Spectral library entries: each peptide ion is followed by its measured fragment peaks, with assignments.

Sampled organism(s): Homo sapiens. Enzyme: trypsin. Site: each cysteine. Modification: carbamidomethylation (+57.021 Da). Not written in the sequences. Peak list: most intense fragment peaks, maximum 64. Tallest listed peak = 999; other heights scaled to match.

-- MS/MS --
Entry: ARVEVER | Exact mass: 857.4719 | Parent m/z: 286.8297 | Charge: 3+
x=211.117 | i=484 | ion=b2-NH3+; x=227.102 | i=49; x=227.909 | i=153; x=228.144 | i=371 | ion=b2+; x=229.119 | i=25;
x=229.141 | i=59; x=240.167 | i=33; x=245.110 | i=38; x=245.920 | i=70; x=246.154 | i=38;
x=252.095 | i=101; x=252.168 | i=158; x=266.156 | i=29; x=267.180 | i=33; x=268.932 | i=49;
x=268.940 | i=30; x=269.121 | i=214; x=270.107 | i=57; x=270.180 | i=33; x=282.210 | i=25;
x=289.138 | i=30; x=294.155 | i=54; x=298.172 | i=36; x=299.216 | i=362 | ion=a3+; x=300.170 | i=84;
x=304.159 | i=999 | ion=y2+; x=310.182 | i=52 | ion=b3-NH3+; x=310.192 | i=50; x=312.178 | i=29; x=326.229 | i=142;
x=327.214 | i=273 | ion=b3+; x=328.168 | i=25; x=338.183 | i=36; x=345.243 | i=34; x=357.196 | i=33;
x=357.225 | i=90; x=367.207 | i=74; x=368.190 | i=132; x=370.181 | i=81; x=386.198 | i=27 | ion=y3-NH3+;
x=394.221 | i=38 | ion=y6++; x=395.204 | i=61; x=403.227 | i=737 | ion=y3+; x=412.270 | i=31; x=413.213 | i=145;
x=421.211 | i=52; x=428.261 | i=838 | ion=a4+; x=438.245 | i=34 | ion=b4-H2O+; x=438.281 | i=88; x=439.262 | i=40;
x=453.248 | i=55; x=455.266 | i=26; x=456.255 | i=699 | ion=b4+; x=468.255 | i=38; x=496.251 | i=77;
x=498.272 | i=90; x=498.287 | i=71; x=514.263 | i=647 | ion=y4-H2O+; x=527.334 | i=30; x=532.270 | i=251 | ion=y4+;
x=532.292 | i=45; x=595.319 | i=64; x=631.337 | i=39 | ion=y5+; x=769.424 | i=104 | ion=y6-H2O+
ID confidence: very strong, 99%

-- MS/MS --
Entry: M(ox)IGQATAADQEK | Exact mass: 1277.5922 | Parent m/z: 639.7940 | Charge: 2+
x=152.860 | i=42; x=233.127 | i=51 | ion=a2+; x=270.108 | i=61; x=292.674 | i=57; x=298.098 | i=245;
x=298.106 | i=197; x=318.144 | i=66 | ion=b3+; x=322.124 | i=45; x=335.172 | i=55; x=339.872 | i=63;
x=342.150 | i=43; x=349.181 | i=82; x=357.173 | i=69; x=384.120 | i=50; x=388.189 | i=45;
x=396.145 | i=47; x=420.432 | i=41; x=429.063 | i=54; x=429.142 | i=56; x=459.281 | i=52;
x=460.209 | i=52; x=460.223 | i=53; x=477.240 | i=422; x=482.722 | i=39; x=485.245 | i=43;
x=498.253 | i=45; x=511.772 | i=84; x=517.242 | i=61 | ion=b5+; x=518.252 | i=39; x=519.234 | i=77 | ion=y4+;
x=542.288 | i=89; x=557.203 | i=162; x=576.308 | i=530; x=576.769 | i=90; x=606.323 | i=49;
x=607.135 | i=58; x=611.902 | i=54; x=617.815 | i=46; x=622.271 | i=69; x=622.291 | i=68;
x=629.210 | i=52; x=631.307 | i=291; x=633.820 | i=41; x=661.290 | i=62; x=661.308 | i=43 | ion=y6+;
x=686.235 | i=43; x=705.351 | i=625; x=762.368 | i=222 | ion=y7+; x=789.385 | i=39; x=816.374 | i=75 | ion=y8-NH3+;
x=816.399 | i=72; x=833.397 | i=393 | ion=y8+; x=833.428 | i=104; x=834.447 | i=40; x=856.352 | i=58;
x=944.419 | i=75 | ion=y9-NH3+; x=961.444 | i=104 | ion=y9+; x=964.448 | i=466; x=1000.456 | i=49 | ion=y10-H2O+; x=1009.487 | i=43;
x=1018.476 | i=509 | ion=y10+; x=1168.513 | i=43; x=1213.613 | i=128; x=1260.558 | i=999
ID confidence: very strong, 99%

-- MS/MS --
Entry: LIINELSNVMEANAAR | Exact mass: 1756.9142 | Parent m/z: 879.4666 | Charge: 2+
x=246.157 | i=45 | ion=y2+; x=317.199 | i=63; x=357.176 | i=281 | ion=internal INE; x=399.219 | i=42; x=431.237 | i=194 | ion=y4+;
x=453.239 | i=51; x=454.303 | i=127 | ion=b4+; x=470.263 | i=327 | ion=internal IINE; x=498.263 | i=59; x=502.270 | i=218 | ion=y5+;
x=503.289 | i=53; x=538.323 | i=52; x=539.282 | i=83; x=543.268 | i=54; x=555.348 | i=212 | ion=a5+;
x=557.299 | i=54; x=566.319 | i=291 | ion=b5-NH3+; x=569.331 | i=42; x=583.347 | i=609 | ion=b5+; x=594.306 | i=59;
x=631.317 | i=330 | ion=y6+; x=651.411 | i=44; x=653.295 | i=54; x=661.391 | i=48; x=668.440 | i=49;
x=670.390 | i=45; x=671.380 | i=49; x=678.409 | i=123; x=696.431 | i=241 | ion=b6+; x=701.332 | i=56 | ion=y13-NH3++;
x=744.340 | i=49 | ion=y7-H2O+; x=762.357 | i=604 | ion=y7+; x=763.396 | i=44; x=764.364 | i=165; x=766.423 | i=50;
x=766.446 | i=44; x=783.469 | i=61 | ion=b7+; x=806.397 | i=47; x=861.425 | i=407 | ion=y8+; x=861.939 | i=51;
x=862.461 | i=85; x=871.453 | i=116; x=881.427 | i=48; x=883.495 | i=56; x=898.503 | i=46;
x=928.513 | i=82; x=929.501 | i=48; x=958.453 | i=43; x=975.469 | i=327 | ion=y9+; x=979.546 | i=72 | ion=b9-NH3+;
x=996.574 | i=139 | ion=b9+; x=1044.467 | i=95; x=1057.536 | i=42; x=1062.500 | i=999 | ion=y10+; x=1175.587 | i=628 | ion=y11+;
x=1256.660 | i=102 | ion=b11+; x=1304.631 | i=176 | ion=y12+; x=1401.638 | i=51 | ion=y13-NH3+; x=1418.671 | i=334 | ion=y13+; x=1504.757 | i=120;
x=1531.752 | i=411 | ion=y14+; x=1531.770 | i=69; x=1738.926 | i=48; x=1757.931 | i=246 | ion=p+
ID confidence: very strong, 99%